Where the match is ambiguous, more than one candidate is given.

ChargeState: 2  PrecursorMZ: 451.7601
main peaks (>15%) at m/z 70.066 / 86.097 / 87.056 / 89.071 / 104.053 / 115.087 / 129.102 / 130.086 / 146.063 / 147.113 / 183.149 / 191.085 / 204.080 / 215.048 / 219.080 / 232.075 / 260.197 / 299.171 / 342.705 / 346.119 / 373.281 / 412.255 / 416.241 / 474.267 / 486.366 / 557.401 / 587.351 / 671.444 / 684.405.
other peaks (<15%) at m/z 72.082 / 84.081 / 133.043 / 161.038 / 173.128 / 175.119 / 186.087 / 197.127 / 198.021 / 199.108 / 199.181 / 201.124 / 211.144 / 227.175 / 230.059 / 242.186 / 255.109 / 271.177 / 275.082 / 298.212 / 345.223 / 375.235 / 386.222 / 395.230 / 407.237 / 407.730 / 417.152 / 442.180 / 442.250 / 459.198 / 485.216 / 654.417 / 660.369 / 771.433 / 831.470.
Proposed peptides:
1) AC(+57.02)NALLLK | 0.99
Calculated mass: 901.5055 Da; Backbone bonds with an ion: 7 of 7; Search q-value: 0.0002
Fragment ions:
ion	m/z
y(1)	147.113
y(2)	260.197
y(3)	373.281
y(4)	486.366
y(5)	557.401
y(6)	671.444
y(7)	831.470
y(7)^2+	416.241
b(2)	232.075
b(3)	346.119
b(4)	417.152
y(1)-H2O	129.102
y(1)-NH3	130.086
y(2)-H2O	242.186
y(6)-NH3	654.417
y(7)-NH3^2+	407.730
a(2)	204.080
int(ALL)	298.212
int(NAL)	299.171
int(NALL)	412.255
int(C(+57.02)NAL)	459.198
immonium K-NH3	84.081
immonium L/I	86.097
immonium N	87.056
immonium C(cam)	133.043

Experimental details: Peptides were generated by digestion with trypsin. The spectra were recorded on Q Exactive HF.